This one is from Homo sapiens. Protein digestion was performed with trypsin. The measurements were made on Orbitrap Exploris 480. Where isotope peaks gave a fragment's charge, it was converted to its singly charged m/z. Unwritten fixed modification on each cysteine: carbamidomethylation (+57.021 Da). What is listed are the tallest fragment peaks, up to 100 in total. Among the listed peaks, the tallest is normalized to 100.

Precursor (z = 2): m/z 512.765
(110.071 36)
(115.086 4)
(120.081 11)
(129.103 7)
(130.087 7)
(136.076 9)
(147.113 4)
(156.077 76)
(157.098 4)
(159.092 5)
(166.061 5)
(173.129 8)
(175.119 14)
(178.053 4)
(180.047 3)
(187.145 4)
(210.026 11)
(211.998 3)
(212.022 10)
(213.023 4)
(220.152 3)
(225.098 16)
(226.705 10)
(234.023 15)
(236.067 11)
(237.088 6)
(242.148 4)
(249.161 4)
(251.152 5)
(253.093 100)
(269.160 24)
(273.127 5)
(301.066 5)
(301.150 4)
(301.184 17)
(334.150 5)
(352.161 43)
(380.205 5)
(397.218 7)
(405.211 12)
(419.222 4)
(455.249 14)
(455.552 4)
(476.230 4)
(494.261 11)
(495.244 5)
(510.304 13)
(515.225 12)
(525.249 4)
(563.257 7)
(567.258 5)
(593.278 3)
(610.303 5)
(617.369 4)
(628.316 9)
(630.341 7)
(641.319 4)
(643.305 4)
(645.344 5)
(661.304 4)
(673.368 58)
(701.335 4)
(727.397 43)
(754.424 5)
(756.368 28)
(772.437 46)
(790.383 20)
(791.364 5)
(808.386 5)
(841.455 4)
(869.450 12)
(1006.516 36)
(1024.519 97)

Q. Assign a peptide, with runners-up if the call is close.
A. DHVYLQLH
Match probability: 99%
Lower-ranked matches: -

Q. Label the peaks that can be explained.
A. 110.071 [imm(H)], 136.076 [imm(Y)], 156.077 [y1], 225.098 [a2], 242.148 [int(LQ)], 251.152 [y2-H2O], 253.093 [b2], 269.160 [y2], 334.150 [b3-H2O], 352.161 [b3], 397.218 [y3], 405.211 [int(YLQ)], 455.249 [y7 2+], 510.304 [y4], 515.225 [b4], 610.303 [b5-H2O], 628.316 [b5], 673.368 [y5], 756.368 [b6], 772.437 [y6], 841.455 [a7], 869.450 [b7], 1024.519 [p]

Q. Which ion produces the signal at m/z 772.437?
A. That's y6 at m/z 772.437, in other words the last 6 residues (VYLQLH), charge 1+.

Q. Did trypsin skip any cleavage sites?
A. Missed cleavages: none.